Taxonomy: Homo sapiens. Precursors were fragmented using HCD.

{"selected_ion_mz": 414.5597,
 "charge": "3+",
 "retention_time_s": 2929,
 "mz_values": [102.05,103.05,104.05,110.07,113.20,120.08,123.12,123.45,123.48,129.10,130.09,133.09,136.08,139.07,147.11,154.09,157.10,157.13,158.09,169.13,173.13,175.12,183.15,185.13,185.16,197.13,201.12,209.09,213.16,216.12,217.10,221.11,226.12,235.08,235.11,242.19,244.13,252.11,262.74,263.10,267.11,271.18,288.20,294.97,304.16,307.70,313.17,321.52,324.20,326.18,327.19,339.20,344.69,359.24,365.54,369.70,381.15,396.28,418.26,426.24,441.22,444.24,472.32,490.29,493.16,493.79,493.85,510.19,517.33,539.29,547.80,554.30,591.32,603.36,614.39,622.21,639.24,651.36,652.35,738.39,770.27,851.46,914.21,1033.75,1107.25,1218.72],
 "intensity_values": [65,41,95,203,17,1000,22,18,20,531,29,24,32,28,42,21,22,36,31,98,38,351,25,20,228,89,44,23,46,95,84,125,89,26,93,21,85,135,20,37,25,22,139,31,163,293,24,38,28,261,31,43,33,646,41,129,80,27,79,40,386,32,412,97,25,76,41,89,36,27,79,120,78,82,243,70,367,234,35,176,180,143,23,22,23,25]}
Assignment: FDKLSPLHER - very strong
Modifications: none; Molecular formula: C56H88N16O16; Calculated monoisotopic mass: 1240.6564 Da; Error: +0.7 ppm; Observed mass: 1240.657 Da; Order not shown by the fragments: none
Labelled peaks: y1 = 175.12; y2 = 304.16; y3 = 441.22; y3^2 = 221.11; y4 = 554.30; y5 = 651.36; y5^2 = 326.18; y6 = 738.39; y6^2 = 369.70; y7^2 = 426.24; y8^2 = 490.29; y8^3 = 327.19; y9^2 = 547.80; y9^3 = 365.54; b2 = 263.10; b5 = 591.32; b6^2 = 344.69; y1-NH3 = 158.09; y9-NH3^2 = 539.29; b4-NH3^2 = 244.13; a2 = 235.11; int LS-CO = 173.13; int LS = 201.12; int KL = 242.19; int HE = 267.11; int DKLS = 444.24; imm E = 102.05; imm H = 110.07; imm F = 120.08